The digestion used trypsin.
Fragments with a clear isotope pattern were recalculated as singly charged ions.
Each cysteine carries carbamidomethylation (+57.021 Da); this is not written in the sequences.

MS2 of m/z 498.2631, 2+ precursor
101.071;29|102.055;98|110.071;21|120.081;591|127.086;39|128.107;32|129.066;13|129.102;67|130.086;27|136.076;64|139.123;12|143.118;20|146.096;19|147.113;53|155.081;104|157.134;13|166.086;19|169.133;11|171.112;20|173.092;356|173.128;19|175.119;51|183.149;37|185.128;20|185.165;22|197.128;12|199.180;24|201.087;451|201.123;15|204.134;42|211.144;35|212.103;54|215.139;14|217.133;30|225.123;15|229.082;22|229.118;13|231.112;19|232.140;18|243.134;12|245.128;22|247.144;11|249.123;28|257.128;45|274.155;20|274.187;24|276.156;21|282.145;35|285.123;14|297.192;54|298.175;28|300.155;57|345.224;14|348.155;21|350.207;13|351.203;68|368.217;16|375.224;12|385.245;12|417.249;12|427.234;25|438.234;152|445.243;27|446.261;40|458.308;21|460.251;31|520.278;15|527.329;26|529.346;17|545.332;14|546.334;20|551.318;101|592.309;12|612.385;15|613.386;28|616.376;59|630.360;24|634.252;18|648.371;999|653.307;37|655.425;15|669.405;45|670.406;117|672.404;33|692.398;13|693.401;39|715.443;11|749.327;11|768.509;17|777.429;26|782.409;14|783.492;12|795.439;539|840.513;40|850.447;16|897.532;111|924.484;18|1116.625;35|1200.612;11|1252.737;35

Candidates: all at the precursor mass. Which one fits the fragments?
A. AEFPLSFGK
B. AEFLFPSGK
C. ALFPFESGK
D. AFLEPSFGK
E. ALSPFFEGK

Choice A, AEFPLSFGK. Tally of matched b and y ions: 10 for A, 7 for B, 4 for C, 6 for D and 4 for E.

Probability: 0.99
Peak identities: 102.055 Imm-E; 120.081 Imm-F; 129.102 y(1)-H2O; 130.086 y(1)-NH3; 147.113 y(1); 173.092 a(2); 173.128 internal LS-CO; 183.149 internal PL-CO; 201.087 b(2); 201.123 internal LS; 204.134 y(2); 211.144 internal PL; 217.133 internal FP-CO; 245.128 internal FP; 298.175 internal PLS; 348.155 b(3); 351.203 y(3); 438.234 y(4); 445.243 internal FPLS; 551.318 y(5); 630.360 y(6)-H2O; 648.371 y(6); 777.429 y(7)-H2O; 795.439 y(7); 924.484 y(8)